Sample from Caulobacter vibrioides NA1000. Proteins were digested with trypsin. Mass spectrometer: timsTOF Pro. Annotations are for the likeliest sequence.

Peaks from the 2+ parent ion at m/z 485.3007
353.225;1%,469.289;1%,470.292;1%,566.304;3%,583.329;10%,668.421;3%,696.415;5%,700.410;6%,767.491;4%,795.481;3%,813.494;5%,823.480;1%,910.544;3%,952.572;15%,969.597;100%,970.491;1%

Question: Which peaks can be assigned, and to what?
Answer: 700.410 (y7) | 813.494 (y8 +L) | 469.289 (b5) | 583.329 (b6 +N) | 696.415 (b7 +I) | 795.481 (b8 +V) | 566.304 (b6-NH3) | 668.421 (a7) | 767.491 (a8) | 969.597 (parent)

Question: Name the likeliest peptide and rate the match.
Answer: {"RLGAANIVR": "confident"}

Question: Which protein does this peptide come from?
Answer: TonB-dependent outer membrane receptor (CCNA_01155, A0A0H3C8S1), residues 763 to 771.

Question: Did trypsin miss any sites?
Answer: Yes: after R1 (1 in all).